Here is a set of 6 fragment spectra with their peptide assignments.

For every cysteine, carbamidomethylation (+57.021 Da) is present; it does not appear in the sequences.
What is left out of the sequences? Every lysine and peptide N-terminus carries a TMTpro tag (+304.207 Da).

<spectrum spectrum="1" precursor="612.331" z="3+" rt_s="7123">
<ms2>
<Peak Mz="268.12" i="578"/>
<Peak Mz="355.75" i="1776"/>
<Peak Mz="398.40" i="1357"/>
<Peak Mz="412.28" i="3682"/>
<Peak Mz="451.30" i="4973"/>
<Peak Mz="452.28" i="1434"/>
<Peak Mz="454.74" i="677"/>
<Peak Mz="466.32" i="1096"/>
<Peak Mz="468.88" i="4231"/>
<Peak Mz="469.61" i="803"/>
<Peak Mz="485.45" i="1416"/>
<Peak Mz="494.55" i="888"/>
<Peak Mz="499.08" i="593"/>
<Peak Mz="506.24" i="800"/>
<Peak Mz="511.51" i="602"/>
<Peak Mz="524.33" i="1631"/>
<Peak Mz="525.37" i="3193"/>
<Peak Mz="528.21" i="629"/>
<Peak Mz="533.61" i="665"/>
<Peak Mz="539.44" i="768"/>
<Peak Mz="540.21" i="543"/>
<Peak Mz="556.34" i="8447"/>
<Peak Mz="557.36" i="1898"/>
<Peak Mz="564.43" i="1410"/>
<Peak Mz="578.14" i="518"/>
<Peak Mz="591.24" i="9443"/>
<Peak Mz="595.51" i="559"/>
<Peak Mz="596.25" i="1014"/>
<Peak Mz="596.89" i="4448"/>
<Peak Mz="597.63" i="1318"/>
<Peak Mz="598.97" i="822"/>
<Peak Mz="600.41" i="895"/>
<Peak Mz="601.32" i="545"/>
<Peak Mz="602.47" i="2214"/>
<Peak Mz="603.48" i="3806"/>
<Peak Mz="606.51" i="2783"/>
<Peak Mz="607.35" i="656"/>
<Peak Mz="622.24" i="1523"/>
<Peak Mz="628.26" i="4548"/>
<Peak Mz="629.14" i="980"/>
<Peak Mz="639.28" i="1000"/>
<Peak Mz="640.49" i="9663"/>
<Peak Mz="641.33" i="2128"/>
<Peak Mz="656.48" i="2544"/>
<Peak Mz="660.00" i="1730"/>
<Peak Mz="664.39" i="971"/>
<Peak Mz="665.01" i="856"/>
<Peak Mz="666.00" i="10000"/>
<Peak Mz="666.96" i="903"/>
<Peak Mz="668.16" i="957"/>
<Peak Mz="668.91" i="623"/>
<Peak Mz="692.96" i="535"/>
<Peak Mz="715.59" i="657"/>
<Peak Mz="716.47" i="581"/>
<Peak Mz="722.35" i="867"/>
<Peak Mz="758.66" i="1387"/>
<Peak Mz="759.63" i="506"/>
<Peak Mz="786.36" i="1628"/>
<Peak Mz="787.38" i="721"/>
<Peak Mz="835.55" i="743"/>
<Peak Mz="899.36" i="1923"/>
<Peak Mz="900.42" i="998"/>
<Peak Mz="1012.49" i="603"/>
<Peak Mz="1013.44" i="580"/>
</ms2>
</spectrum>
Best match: NHPGLLLM(+15.99)DTTFR
Match probability: 0.99
Stretches of unproven order: N1-H2, P3-G4, T10-R13
Matched peaks: 355.75 = b4(2+), 412.28 = b5(2+), 468.88 = b6(2+), 506.24 = y4-H2O, 524.33 = y4, 525.37 = b7(2+), 528.21 = a2, 539.44 = b2-NH3, 556.34 = b2, 557.36 = b2 isotope, 598.97 = b8(2+), 606.51 = parent-H2O(3+), 622.24 = y5-NH3, 639.28 = y5, 640.49 = y11(2+), 656.48 = b9(2+), 786.36 = y6, 787.38 = y6 isotope, 899.36 = y7, 900.42 = y7 isotope, 1012.49 = y8

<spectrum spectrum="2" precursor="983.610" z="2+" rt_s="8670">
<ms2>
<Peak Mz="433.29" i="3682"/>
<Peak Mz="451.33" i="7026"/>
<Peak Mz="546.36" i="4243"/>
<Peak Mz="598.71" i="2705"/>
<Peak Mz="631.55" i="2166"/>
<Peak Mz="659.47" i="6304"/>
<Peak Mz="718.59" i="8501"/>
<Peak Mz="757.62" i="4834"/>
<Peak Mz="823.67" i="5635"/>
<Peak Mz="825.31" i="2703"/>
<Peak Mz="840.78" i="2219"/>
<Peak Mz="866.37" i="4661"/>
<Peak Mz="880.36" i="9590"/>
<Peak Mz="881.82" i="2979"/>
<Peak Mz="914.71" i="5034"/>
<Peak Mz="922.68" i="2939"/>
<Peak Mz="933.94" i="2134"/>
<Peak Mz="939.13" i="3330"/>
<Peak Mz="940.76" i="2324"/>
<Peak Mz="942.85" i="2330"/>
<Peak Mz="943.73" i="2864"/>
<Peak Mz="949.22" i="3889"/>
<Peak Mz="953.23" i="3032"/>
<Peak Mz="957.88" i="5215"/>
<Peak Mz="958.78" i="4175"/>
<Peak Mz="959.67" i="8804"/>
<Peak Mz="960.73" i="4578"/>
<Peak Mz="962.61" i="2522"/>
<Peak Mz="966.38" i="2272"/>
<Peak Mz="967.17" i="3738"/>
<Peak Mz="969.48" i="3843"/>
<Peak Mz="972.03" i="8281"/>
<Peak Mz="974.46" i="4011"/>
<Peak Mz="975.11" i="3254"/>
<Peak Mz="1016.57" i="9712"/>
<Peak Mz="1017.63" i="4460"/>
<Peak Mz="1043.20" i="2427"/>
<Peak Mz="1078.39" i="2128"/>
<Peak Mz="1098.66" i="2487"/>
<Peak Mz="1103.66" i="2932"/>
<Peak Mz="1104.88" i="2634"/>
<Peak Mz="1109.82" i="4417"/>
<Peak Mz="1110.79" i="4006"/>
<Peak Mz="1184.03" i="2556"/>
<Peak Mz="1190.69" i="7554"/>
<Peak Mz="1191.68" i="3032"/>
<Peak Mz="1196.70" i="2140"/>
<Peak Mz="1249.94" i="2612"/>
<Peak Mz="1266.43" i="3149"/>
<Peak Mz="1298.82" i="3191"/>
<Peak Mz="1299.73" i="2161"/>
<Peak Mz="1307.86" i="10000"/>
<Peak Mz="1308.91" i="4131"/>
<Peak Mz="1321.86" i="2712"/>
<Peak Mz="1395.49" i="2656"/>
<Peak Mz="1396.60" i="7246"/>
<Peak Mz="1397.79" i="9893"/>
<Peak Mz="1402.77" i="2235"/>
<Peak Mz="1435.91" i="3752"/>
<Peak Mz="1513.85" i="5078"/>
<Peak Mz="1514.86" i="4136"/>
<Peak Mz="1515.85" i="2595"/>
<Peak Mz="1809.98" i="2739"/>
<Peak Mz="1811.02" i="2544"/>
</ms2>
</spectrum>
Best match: QLIPIFTDVALK
Match probability: 0.95
Stretches of unproven order: P4-F6, T7-A10
Matched peaks: 433.29 = b1, 451.33 = y1, 546.36 = b2, 631.55 = a3, 659.47 = b3, 974.46 = parent-H2O(2+), 1016.57 = b6, 1017.63 = b6 isotope, 1307.86 = y9, 1308.91 = y9 isotope, 1402.77 = b10

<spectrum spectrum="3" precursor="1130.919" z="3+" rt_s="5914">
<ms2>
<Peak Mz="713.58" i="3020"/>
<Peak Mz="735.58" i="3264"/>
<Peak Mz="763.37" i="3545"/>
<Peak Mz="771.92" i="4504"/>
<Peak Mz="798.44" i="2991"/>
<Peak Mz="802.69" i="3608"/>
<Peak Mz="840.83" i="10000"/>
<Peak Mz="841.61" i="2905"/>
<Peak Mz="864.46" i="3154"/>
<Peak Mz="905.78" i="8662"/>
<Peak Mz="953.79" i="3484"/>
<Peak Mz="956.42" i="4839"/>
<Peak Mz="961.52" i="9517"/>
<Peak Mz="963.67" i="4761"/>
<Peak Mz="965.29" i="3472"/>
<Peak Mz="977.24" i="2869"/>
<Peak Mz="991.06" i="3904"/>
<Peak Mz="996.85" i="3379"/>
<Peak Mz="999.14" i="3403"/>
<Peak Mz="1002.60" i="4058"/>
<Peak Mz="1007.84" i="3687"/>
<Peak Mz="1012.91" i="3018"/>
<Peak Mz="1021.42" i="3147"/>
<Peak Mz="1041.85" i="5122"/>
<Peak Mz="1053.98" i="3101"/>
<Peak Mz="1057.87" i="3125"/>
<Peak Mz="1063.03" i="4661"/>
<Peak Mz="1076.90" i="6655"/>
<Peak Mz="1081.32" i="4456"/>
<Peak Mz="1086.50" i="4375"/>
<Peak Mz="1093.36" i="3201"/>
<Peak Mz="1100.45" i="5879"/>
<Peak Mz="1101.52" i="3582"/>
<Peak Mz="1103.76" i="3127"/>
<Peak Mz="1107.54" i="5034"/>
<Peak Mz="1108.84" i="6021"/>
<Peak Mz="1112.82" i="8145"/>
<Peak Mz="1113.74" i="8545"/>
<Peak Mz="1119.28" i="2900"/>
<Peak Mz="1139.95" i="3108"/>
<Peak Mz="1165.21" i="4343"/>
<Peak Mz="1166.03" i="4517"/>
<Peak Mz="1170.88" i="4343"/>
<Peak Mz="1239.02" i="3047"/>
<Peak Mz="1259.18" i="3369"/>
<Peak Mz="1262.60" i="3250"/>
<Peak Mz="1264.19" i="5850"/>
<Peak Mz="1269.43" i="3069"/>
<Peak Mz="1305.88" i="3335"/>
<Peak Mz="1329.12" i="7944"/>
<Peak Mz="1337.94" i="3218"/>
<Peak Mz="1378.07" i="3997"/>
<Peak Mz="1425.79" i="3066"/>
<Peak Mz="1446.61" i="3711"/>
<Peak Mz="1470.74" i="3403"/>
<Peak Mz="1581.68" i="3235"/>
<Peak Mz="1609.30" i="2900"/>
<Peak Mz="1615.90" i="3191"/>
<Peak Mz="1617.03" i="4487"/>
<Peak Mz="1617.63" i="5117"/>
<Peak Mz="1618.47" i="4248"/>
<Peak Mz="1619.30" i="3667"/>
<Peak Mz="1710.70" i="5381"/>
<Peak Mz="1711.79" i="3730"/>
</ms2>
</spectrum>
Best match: VDEDSAEDTQSNDGKEVVEVGQK
Match probability: 0.99
Stretches of unproven order: V1-D4, S5-D8, S11-N12, G14-K15, G21-Q22
Matched peaks: 735.58 = y4, 763.37 = b4, 798.44 = b12(2+), 864.46 = y5, 963.67 = y6, 999.14 = y13(2+), 1063.03 = y14(2+), 1100.45 = b15(2+), 1113.74 = y15(2+), 1165.21 = b16(2+), 1264.19 = b18(2+), 1329.12 = b19(2+), 1378.07 = b20(2+), 1470.74 = b22(2+), 1710.70 = b13, 1711.79 = b13 isotope

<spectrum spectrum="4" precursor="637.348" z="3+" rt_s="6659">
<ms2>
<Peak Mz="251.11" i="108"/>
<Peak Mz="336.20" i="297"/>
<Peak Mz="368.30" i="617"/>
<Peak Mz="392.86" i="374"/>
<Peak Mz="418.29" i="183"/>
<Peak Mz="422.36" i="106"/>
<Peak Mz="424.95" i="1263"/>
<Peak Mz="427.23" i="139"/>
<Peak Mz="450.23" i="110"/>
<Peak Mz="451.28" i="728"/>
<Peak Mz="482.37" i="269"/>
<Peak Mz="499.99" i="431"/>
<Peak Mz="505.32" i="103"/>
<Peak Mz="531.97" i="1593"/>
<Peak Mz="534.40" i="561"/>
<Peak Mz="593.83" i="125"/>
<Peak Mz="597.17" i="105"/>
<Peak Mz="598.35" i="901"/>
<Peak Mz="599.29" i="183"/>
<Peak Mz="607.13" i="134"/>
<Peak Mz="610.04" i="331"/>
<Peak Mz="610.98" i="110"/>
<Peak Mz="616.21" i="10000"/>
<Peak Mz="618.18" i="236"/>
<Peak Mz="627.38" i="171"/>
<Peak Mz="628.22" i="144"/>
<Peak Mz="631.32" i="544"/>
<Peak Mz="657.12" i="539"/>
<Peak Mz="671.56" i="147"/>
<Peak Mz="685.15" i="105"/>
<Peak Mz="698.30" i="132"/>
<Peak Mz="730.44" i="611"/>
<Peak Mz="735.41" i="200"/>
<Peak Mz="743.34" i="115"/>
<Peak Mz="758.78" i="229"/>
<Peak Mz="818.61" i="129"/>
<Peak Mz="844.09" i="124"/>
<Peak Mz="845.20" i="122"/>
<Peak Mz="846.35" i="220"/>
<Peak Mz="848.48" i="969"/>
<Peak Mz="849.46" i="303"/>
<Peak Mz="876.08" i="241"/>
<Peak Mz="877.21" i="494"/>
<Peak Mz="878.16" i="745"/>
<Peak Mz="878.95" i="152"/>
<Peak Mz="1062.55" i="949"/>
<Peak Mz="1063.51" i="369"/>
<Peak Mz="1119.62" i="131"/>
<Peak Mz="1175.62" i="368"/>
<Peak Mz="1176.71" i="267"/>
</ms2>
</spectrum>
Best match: ISMPDVDLHM(+15.99)K
Match probability: 0.99
Stretches of unproven order: I1-V6, D7-L8
Matched peaks: 368.30 = y3(2+), 424.95 = b5(2+) or y4(2+), 451.28 = y1, 482.37 = y5(2+), 531.97 = y6(2+) or b7(2+), 598.35 = y2, 599.29 = y2 isotope, 631.32 = parent-H2O(3+), 657.12 = b9(2+), 730.44 = b10(2+), 848.48 = y4 or b5, 1062.55 = y6 or b7, 1175.62 = b8, 1176.71 = b8 isotope

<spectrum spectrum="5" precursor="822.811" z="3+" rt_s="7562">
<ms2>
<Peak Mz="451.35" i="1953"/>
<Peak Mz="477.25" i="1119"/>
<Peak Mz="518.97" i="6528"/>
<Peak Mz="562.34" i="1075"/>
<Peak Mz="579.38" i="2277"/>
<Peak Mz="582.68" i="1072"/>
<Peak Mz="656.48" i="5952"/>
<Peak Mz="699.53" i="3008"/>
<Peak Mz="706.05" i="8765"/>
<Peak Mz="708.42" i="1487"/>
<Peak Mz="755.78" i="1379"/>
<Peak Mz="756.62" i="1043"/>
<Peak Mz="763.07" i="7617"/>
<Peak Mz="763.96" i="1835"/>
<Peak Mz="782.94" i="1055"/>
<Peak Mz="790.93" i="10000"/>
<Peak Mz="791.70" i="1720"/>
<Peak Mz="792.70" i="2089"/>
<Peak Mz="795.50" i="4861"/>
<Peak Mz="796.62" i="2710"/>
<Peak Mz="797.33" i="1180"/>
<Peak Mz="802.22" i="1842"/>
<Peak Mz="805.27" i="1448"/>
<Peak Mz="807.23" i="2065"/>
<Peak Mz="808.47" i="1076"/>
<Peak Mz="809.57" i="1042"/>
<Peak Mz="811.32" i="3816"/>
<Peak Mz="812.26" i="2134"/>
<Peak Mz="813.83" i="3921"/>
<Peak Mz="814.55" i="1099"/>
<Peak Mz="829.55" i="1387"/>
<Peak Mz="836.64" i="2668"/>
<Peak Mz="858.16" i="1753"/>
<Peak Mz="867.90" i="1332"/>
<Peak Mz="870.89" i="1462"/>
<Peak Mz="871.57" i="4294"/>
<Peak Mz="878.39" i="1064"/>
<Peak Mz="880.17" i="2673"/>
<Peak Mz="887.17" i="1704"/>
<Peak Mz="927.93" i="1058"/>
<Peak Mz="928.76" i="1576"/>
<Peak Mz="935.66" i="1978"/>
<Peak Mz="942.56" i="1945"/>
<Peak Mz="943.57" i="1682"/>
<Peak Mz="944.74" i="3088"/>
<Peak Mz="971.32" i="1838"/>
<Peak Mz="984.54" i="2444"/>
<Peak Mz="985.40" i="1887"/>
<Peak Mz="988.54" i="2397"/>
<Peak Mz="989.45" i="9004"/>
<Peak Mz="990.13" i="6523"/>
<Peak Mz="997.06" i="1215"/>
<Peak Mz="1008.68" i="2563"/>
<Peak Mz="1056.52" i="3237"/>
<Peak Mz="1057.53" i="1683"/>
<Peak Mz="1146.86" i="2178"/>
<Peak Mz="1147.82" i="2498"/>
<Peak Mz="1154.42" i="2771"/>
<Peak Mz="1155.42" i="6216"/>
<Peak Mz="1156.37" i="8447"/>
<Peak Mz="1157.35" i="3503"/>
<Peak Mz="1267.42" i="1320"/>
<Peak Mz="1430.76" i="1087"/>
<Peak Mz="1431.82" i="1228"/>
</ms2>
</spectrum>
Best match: KALDQFVNFSEQK
Match probability: 0.99
Stretches of unproven order: K1-D4, Q5-F6
Matched peaks: 451.35 = y1, 518.97 = b4(2+), 562.34 = y2-NH3, 579.38 = y2, 656.48 = b6(2+), 706.05 = b7(2+), 708.42 = y3, 763.07 = b8(2+), 795.50 = y4, 796.62 = y4 isotope, 836.64 = b9(2+), 880.17 = b10(2+), 935.66 = b11-H2O(2+), 942.56 = y5, 944.74 = b11(2+), 1008.68 = b12(2+) or a4, 1056.52 = y6, 1057.53 = y6 isotope, 1155.42 = y7, 1430.76 = y9

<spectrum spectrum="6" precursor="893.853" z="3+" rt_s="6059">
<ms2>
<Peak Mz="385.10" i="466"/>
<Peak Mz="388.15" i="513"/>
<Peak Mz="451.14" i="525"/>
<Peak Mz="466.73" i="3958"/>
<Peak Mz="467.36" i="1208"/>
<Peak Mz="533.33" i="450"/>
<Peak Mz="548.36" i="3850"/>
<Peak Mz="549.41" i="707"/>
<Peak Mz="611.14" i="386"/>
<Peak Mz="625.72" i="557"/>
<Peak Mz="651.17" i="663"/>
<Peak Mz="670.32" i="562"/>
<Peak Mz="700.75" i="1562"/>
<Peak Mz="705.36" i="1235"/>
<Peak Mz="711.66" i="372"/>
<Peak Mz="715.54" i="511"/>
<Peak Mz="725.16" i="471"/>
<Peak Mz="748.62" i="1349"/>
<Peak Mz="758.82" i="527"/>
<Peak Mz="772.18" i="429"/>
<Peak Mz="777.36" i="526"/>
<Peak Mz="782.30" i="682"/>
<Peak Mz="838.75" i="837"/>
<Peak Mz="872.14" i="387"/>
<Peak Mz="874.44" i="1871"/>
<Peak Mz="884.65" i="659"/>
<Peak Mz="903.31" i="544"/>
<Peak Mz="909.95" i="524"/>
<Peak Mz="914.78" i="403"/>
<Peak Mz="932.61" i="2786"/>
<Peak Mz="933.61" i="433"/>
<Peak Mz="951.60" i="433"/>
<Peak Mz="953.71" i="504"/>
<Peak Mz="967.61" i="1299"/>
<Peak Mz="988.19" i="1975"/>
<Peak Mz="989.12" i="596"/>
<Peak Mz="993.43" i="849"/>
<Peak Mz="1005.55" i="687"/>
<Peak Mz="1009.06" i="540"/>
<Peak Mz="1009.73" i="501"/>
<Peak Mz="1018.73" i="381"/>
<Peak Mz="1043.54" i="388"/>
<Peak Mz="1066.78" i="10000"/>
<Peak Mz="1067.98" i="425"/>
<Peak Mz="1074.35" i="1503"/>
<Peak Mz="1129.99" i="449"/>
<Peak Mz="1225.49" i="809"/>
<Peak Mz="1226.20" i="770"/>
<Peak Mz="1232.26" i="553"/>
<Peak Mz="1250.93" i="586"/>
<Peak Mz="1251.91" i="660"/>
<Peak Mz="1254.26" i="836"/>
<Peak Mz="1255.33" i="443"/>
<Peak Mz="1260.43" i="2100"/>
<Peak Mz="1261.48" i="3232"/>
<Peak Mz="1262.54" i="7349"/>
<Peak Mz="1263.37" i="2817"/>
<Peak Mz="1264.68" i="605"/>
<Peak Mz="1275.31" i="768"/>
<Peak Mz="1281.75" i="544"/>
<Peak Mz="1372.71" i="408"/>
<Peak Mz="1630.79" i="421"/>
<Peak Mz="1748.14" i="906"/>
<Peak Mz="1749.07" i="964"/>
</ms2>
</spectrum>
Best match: VEGDLKGPEVDIRDPK
Match probability: 0.99
Stretches of unproven order: V1-E2, G3-D4, L5-K6, P8-D11, I12-R13, P15-K16
Matched peaks: 466.73 = y5(2+), 533.33 = b2, 548.36 = y2, 549.41 = y2 isotope, 705.36 = b4, 715.54 = y10(2+), 874.44 = b11(2+), 932.61 = y5, 933.61 = y5 isotope, 988.19 = y12(2+), 1009.06 = b13(2+), 1066.78 = b14(2+), 1074.35 = y14(2+), 1372.71 = y9, 1748.14 = b11, 1749.07 = b11 isotope

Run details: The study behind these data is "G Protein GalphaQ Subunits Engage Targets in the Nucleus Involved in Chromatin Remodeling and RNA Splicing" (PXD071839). Taxonomy: Homo sapiens. Proximity labeling screen to identify signaling partners of the G protein alpha subunit Galphaq in HEK293A cells using TurboID fused to wild-type or constitutively active (Q209L) Galphaq, with a plasma membrane-targeted TurboID-CaaX as a non-specific control, each in triplicate. Biotinylated proteins were captured by streptavidin and quantified by TMT10plex multiplexed LC-MS/MS. Sample details: strain: HEK293A; material: cells; extract: streptavidin pulldown of biotinylated proteins; multiplexed conditions: Galphaq(Q209L)-TurboID, Galphaq(wild type)-TurboID, TurboID-CaaX control. The digestion used trypsin. Instrument: Orbitrap Fusion; fragmentation: CID. Fragment m/z values are accurate only to about 0.5.